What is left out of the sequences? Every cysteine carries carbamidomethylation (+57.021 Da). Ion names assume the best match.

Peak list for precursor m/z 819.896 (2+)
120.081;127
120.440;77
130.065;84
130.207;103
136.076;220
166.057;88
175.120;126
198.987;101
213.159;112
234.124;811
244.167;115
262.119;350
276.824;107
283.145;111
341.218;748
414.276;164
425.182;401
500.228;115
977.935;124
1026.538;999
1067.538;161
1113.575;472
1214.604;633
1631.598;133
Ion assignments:
Imm-F	120.081
Imm-Y	136.076
a2	234.124
y2	244.167
b2	262.119
y3	341.218
b3	425.182
y9	1026.538
y10	1113.575
y11	1214.604
First choice: NFYTSPISCVEPPK - good
Modified residues: only the fixed ones
Chemical formula: C74H111N17O23S
Backbone bonds with an ion: 6 of 13
Neutral mass: 1637.777 Da

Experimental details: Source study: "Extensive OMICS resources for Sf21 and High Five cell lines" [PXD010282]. The study's record names Spodoptera frugiperda and Trichoplusia ni. Conditions of this sample: strain: High Five; material: cells; extract: tryptic peptides, high pH reversed-phase prefractionated; method: MaxQuant Andromeda peak list, HCD FTMS. Protease: trypsin. Where isotope peaks gave a fragment's charge, it was converted to its singly charged m/z.